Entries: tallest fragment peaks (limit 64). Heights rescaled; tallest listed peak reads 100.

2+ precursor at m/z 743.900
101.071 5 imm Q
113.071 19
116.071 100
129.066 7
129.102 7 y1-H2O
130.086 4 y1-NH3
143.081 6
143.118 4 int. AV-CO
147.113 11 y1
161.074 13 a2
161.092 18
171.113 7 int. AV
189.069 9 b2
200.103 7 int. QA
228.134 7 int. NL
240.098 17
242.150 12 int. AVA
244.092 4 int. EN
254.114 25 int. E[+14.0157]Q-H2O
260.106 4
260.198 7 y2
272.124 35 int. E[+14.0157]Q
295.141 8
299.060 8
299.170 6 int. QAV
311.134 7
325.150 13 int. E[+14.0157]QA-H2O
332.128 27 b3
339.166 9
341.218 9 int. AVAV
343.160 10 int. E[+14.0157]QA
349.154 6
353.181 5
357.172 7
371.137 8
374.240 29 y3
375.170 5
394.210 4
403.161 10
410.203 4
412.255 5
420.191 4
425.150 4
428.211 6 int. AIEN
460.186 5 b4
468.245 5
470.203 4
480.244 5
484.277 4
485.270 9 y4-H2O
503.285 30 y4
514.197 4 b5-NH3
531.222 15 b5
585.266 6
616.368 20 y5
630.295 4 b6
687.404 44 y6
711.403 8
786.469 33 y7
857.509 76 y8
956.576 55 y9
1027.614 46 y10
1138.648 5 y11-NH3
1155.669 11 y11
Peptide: GME[+14.0157]QAVAVAIENLK 0.90
Calculated mass: 1485.7861 Da | Cleavages seen: 12 of 13 | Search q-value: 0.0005 | Observed mass: 1485.785 Da | Order not fixed by the main ion series: G1-M2

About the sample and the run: Sample from Bacillus subtilis subsp. subtilis str. 168. Recorded for this sample: strain: 168. The digest was prepared with trypsin. The measurements were made on Q Exactive.